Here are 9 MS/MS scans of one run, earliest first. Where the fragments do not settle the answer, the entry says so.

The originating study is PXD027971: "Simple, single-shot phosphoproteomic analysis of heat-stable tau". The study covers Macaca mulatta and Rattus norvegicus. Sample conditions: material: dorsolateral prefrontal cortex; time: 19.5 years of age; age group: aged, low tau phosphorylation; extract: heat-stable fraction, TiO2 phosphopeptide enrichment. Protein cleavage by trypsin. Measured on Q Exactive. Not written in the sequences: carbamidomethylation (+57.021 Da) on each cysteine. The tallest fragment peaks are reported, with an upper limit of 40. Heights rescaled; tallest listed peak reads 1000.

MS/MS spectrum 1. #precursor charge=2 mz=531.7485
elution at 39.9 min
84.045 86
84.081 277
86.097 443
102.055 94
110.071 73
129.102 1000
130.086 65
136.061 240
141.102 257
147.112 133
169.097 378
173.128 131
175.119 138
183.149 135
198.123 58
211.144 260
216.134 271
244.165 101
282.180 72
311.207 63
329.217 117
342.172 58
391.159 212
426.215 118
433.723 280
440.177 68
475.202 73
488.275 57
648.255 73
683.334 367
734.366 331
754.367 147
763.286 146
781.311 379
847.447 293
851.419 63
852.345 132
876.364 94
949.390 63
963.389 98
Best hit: LPAPSEGS(+79.97)PK
Conf.: 0.75
Alternative assignments: LPAPS(+79.97)EGSPK - 0.20
The fragments leave the site open.
What each peak is (best match):
- y1, 147.11
- y2, 244.17
- y7, 781.31
- y7²⁺, 391.16
- y8, 852.35
- y9²⁺, 475.20
- b2, 211.14
- b3, 282.18
- y1-H2O, 129.10
- y1-NH3, 130.09
- y7-H3PO4, 683.33
- y7-H3PO4²⁺, 342.17
- y8-H3PO4, 754.37
- y9-H3PO4, 851.42
- y9-H3PO4²⁺, 426.22
- a2, 183.15
- imm E-H2O, 84.05
- imm K-NH3, 84.08
- imm L/I, 86.10
- imm E, 102.06

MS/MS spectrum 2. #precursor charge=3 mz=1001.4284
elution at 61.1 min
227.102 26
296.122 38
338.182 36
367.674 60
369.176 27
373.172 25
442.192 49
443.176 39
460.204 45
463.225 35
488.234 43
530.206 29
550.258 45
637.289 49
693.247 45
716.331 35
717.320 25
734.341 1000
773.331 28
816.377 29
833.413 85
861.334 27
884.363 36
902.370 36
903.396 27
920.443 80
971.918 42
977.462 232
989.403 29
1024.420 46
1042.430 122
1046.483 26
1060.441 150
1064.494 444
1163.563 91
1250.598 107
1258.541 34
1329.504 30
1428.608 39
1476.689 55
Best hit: EDKSPSEESAPTTS(+79.97)PESVSGSVPSSGSSGR
Conf.: 0.85
Alternative assignments: EDKSPSEESAPTT(+79.97)SPESVSGSVPSSGSSGR - 0.10
The fragments leave the site open.
Modified residues: phosphorylation on S14 | Matched intensity: 92% | From protein: UV excision repair protein RAD23 (RAD23A, G7NLC4) | Position in protein: 120-149
What each peak is (best match):
- y5, 463.23
- y6, 550.26
- y7, 637.29
- y8, 734.34
- y8²⁺, 367.67
- y9, 833.41
- y10, 920.44
- y11, 977.46
- y12, 1064.49
- y13, 1163.56
- y14, 1250.60
- y16, 1476.69
- y20²⁺, 971.92
- b3, 373.17
- b4, 460.20
- b7, 773.33
- b8, 902.37
- b9, 989.40
- b10, 1060.44
- b12, 1258.54
- y8-H2O, 716.33
- y8-NH3, 717.32
- y9-NH3, 816.38
- y12-H2O, 1046.48
- b4-H2O, 442.19
- b4-NH3, 443.18
- b8-H2O, 884.36
- b10-H2O, 1042.43
- b14-H3PO4, 1428.61
- int. PE, 227.10
- int. PSEES, 530.21
- int. PTTS(+79.97)PE, 693.25

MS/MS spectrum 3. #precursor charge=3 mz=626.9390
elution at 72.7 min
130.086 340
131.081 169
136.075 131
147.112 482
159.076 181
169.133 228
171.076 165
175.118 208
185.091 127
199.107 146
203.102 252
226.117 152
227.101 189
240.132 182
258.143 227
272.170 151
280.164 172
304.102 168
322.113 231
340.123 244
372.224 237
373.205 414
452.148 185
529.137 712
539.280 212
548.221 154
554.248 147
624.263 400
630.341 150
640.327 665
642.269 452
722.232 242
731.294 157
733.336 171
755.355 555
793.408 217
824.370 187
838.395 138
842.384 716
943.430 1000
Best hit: SAES(+79.97)PTSPVTSDTGSTFK
Conf.: 0.55
Alternative assignments: SAESPTS(+79.97)PVTSDTGSTFK - 0.25; SAESPT(+79.97)SPVTSDTGSTFK - 0.05
The fragments leave the site open.
What each peak is (best match):
- y1, 147.11
- y5, 539.28
- y6, 640.33
- y7, 755.36
- y8, 842.38
- y9, 943.43
- b2, 159.08
- y1-NH3, 130.09
- y8-H2O, 824.37
- b7-H3PO4, 642.27
- b7-H2O, 722.23
- b9-H3PO4, 838.40
- a2, 131.08
- int. SP, 185.09
- int. PT, 199.11

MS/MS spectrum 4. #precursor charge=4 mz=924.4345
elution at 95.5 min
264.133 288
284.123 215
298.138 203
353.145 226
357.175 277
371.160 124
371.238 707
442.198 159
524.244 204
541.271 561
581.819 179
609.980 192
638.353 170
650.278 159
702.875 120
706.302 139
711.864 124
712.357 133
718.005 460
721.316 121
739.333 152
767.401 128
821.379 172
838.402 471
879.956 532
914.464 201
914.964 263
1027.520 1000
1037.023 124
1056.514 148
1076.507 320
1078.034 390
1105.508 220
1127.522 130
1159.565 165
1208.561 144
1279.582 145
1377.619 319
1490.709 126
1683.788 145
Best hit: VAQNQPAEPDASAYTPES(+79.97)PQEELPSRPAPADVPR
Conf.: 0.90
Modified residues: phosphorylation on S18 | Matched intensity: 67%
What each peak is:
- y3, 371.24
- y11²⁺, 581.82
- y12²⁺, 638.35
- y13²⁺, 702.88
- y14²⁺, 767.40
- y16²⁺, 879.96
- y19²⁺, 1076.51
- y19³⁺, 718.01
- b5, 541.27
- b8, 838.40
- b12, 1208.56
- b13, 1279.58
- y17-H3PO4²⁺, 914.46
- y19-H3PO4²⁺, 1027.52
- y20-H3PO4²⁺, 1078.03
- y21-H3PO4²⁺, 1159.57
- b5-NH3, 524.24
- b8-NH3, 821.38
- int. PDA, 284.12
- int. PAE, 298.14
- y17-H3PO4²⁺ iso1, 914.96

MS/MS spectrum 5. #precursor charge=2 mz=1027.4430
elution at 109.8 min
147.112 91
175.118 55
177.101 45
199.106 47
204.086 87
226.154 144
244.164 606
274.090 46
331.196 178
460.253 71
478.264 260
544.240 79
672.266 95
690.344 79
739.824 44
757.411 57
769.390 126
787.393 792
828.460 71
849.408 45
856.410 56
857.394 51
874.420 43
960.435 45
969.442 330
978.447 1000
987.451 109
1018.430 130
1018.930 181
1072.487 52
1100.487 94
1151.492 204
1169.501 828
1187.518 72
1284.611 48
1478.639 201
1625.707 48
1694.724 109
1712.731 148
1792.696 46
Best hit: EECPRPMSIS(+79.97)PPDFSPK
Conf.: 0.90
Alternative assignments: EECPRPMS(+79.97)ISPPDFSPK - 0.10
The fragments leave the site open.
Modified residues: phosphorylation on S10 | Matched intensity: 80%
What each peak is (best match):
- y1, 147.11
- y2, 244.16
- y3, 331.20
- y4, 478.26
- y6, 690.34
- y7, 787.39
- b5, 672.27
- b9, 1100.49
- y2-H2O, 226.15
- y4-H2O, 460.25
- y7-H2O, 769.39
- y8-H3PO4, 856.41
- y12-H3PO4, 1284.61
- y15-H3PO4²⁺, 849.41
- b10-H3PO4, 1169.50
- b13-H3PO4, 1478.64
- b13-H3PO4²⁺, 739.82
- b14-H3PO4, 1625.71
- b15-H3PO4, 1712.73
- b15-H2O, 1792.70
- a9, 1072.49
- prec-H3PO4²⁺, 978.45
- prec-H2O²⁺, 1018.43
- prec-NH3²⁺, 1018.93
- int. PPDFS, 544.24

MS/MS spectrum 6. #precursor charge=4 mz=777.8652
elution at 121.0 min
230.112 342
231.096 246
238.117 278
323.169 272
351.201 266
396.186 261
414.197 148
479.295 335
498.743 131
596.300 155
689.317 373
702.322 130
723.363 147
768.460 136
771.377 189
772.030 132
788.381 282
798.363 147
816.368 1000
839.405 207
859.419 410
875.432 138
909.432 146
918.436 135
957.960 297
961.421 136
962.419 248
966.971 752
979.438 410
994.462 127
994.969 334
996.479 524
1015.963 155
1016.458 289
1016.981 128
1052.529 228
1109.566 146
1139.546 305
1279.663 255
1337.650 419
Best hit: TEATQGLDYVPSAGTIS(+79.97)PTSSLEEDKGFK
Conf.: 0.75
Alternative assignments: TEATQGLDYVPSAGT(+79.97)ISPTSSLEEDKGFK - 0.10
The fragments leave the site open.
What each peak is (best match):
- y3, 351.20
- y4, 479.30
- y6, 723.36
- y9, 1052.53
- y10, 1139.55
- y12, 1337.65
- y19²⁺, 1015.96
- b2, 231.10
- b8, 816.37
- b9, 979.44
- y19-H3PO4²⁺, 966.97
- b8-H2O, 798.36
- b9-H2O, 961.42
- int. TQ, 230.11
- int. QGLD, 414.20
- y19²⁺ iso1, 1016.46

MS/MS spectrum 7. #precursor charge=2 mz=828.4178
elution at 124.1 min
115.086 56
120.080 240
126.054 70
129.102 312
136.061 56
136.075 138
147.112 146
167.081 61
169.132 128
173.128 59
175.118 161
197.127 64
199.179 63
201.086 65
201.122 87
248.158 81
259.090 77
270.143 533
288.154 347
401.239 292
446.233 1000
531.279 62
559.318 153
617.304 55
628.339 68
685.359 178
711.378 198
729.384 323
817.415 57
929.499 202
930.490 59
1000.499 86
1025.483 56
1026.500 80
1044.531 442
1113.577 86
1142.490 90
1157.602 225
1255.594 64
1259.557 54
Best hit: SSLLLDTVTS(+79.97)IPSSR
Conf.: 0.90
Alternative assignments: SSLLLDTVT(+79.97)SIPSSR - 0.05
The fragments leave the site open.
Modified residues: phosphorylation on S10 | Matched intensity: 62%
What each peak is (best match):
- y1, 175.12
- y4, 446.23
- y5, 559.32
- y10, 1142.49
- y11, 1255.59
- b3, 288.15
- b4, 401.24
- y6-H3PO4, 628.34
- y7-H3PO4, 729.38
- y9-H3PO4, 929.50
- y10-H3PO4, 1044.53
- y11-H3PO4, 1157.60
- b3-H2O, 270.14
- int. SL-CO, 173.13
- int. SL, 201.12

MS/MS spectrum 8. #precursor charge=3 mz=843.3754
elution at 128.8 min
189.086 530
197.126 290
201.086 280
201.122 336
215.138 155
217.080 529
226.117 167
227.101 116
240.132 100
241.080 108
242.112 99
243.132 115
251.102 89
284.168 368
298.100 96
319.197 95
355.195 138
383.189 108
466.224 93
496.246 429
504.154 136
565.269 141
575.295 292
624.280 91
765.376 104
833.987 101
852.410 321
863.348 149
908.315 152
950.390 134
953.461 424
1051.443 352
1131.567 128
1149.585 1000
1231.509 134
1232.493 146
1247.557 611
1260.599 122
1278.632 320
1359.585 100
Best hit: SEGDDYSATLLEPVTSSLS(+79.97)PDHK
Conf.: 0.98
Modified residues: phosphorylation on S19 | Matched intensity: 78%
What each peak is:
- y2, 284.17
- y4, 496.25
- y8, 950.39
- y9, 1051.44
- y11, 1247.56
- y11²⁺, 624.28
- y15²⁺, 852.41
- b2, 217.08
- b5, 504.15
- y5-H3PO4, 565.27
- y7-H3PO4, 765.38
- y9-H3PO4, 953.46
- y11-H3PO4, 1149.59
- y11-H3PO4²⁺, 575.30
- y12-H3PO4, 1278.63
- y12-NH3, 1359.59
- b9-H2O, 908.32
- a2, 189.09
- int. PV, 197.13
- int. VT, 201.12
- int. TL, 215.14
- int. EP, 227.10
- int. LE, 243.13
- int. YS, 251.10

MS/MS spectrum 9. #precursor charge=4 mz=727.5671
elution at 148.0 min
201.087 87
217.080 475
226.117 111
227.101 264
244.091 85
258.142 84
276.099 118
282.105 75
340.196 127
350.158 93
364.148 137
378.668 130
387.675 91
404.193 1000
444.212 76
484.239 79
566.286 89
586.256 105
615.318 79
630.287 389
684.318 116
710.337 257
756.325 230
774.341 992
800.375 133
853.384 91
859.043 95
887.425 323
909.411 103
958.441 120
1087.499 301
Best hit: KM(+15.99)GAPESGLAEYLFDKHTLGDSDNES(+79.97)
Conf.: 0.50
Alternative assignments: KM(+15.99)GAPESGLAEYLFDKHTLGDS(+79.97)DNES - 0.25; KM(+15.99)GAPESGLAEYLFDKHT(+79.97)LGDSDNES - 0.15
The fragments leave the site open.
What each peak is (best match):
- b4, 404.19
- b6, 630.29
- b8, 774.34
- b8²⁺, 387.68
- b9, 887.43
- b9²⁺, 444.21
- b11, 1087.50
- y2-H3PO4, 217.08
- b4-CH4SO, 340.20
- b6-CH4SO, 566.29
- b7-H2O²⁺, 350.16
- b8-H2O, 756.33
- b8-H2O²⁺, 378.67
- int. AE, 201.09
- int. GAP, 226.12
- int. PE, 227.10
- int. NE, 244.09
- int. SGL, 258.14
- int. M(+15.99)GA, 276.10
- int. AEY, 364.15
- int. PESGL, 484.24